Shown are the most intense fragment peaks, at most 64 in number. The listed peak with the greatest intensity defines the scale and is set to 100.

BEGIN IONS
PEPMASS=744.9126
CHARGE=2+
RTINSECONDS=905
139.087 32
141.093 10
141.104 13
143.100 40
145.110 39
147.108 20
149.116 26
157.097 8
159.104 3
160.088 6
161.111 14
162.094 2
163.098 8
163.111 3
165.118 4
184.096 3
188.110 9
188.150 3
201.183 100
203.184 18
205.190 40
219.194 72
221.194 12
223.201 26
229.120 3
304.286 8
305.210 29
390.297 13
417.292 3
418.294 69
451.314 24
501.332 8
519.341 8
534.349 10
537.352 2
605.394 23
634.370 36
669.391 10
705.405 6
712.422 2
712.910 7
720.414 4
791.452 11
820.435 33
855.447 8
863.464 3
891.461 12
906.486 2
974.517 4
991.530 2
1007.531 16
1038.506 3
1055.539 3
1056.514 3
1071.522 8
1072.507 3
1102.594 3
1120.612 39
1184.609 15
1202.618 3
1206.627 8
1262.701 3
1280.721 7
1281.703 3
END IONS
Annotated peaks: 451.31 (y(1)) | 669.39 (y(3)) | 855.45 (y(5)) | 1071.52 (y(7)) | 418.29 (b(1)) | 519.34 (b(2)) | 634.37 (b(3)) | 705.41 (b(4)) | 820.44 (b(5)) | 891.46 (b(6)) | 1038.51 (b(7)) | 534.35 (y(2)-CH4SO) | 720.41 (y(4)-CH4SO) | 791.45 (y(5)-CH4SO) | 1007.53 (y(7)-CH4SO) | 501.33 (b(2)-H2O) | 390.30 (a(1)) | 712.91 (p-CH4SO^2) | 305.21 (whole tag)
Peptide: (itraq8)-LTDADAM(ox)K(itraq8)
Confidence in the match: 99%
Modified residues: an iTRAQ 8-plex tag on the N-terminus, oxidation on M7 and an iTRAQ 8-plex tag on K8; Chemical formula: C49[13C]14H109N15[15N]2O21S; Mass error: -0.6 ppm; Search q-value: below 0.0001

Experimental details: The analysed material came from Acanthochromis polyacanthus. Conditions of this sample: material: whole brain; time: juvenile, 5 weeks old; extract: protein, tryptic peptides, SCX fractionated; mixed channels: control and elevated CO2 (short-term, long-term, inter-generational) for sensitive and tolerant parental phenotypes. Enzyme: trypsin. Measured on Q Exactive HF.